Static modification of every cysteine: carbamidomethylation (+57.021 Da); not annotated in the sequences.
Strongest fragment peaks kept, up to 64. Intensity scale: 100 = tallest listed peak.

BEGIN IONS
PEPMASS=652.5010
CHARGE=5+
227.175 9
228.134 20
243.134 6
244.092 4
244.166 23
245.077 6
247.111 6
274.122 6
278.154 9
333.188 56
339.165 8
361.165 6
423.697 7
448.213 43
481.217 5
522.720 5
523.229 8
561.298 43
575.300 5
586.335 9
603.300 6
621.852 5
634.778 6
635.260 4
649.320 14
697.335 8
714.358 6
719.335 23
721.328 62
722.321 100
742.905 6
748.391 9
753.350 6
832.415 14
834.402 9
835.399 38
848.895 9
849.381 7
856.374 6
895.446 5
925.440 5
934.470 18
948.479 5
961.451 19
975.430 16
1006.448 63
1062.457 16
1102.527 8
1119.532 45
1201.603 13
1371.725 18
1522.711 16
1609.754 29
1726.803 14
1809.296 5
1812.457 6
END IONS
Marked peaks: 278.154 is y2; 649.320 is y5; 748.391 is y6; 934.470 is y7; 575.300 is y9++; 697.335 is y11++; 1522.711 is y12; 1609.754 is y13; 848.895 is y14++; 227.175 is b2; 1201.603 is b10; 753.350 is y12-NH3++
Best candidate: ILPHRPDNEESCNSSEDESKWVEELMK (prob. 0.90)
Mods: only the fixed ones
Bonds covered: 11 of 26
Measured neutral mass: 3257.469 Da

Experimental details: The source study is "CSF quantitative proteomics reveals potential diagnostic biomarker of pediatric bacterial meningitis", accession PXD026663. The sample was sourced from Homo sapiens. Experimental condition: material: cerebrospinal fluid. Peptides were generated by digestion with trypsin. MS instrument: Q Exactive. Multiply charged fragments may be listed at their singly charged m/z, since the data were charge-deconvoluted.